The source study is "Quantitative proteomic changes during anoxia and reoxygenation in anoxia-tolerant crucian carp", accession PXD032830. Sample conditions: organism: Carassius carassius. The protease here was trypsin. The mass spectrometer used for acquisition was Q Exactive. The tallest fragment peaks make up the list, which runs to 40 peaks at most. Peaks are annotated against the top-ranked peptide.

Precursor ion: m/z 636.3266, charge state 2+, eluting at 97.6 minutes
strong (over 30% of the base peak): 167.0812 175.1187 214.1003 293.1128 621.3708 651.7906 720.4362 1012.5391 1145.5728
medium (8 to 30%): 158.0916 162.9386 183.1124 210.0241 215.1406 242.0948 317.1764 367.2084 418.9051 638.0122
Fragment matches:
m/z 175.12: y1 +R
m/z 621.37: y5
m/z 720.44: y6 +V
m/z 1012.54: y8 +YE
m/z 158.09: y1-NH3
m/z 242.09: b2-H2O
m/z 293.11: internal YE
Top hit: QMYEVFSVIR (very likely)
PTMs: none | Formula: C58H90N14O16S | Precursor error: +0.5 ppm | Intensity explained: 50% | Measured neutral mass: 1270.639 Da | Peptide ends: one end was not made by the enzyme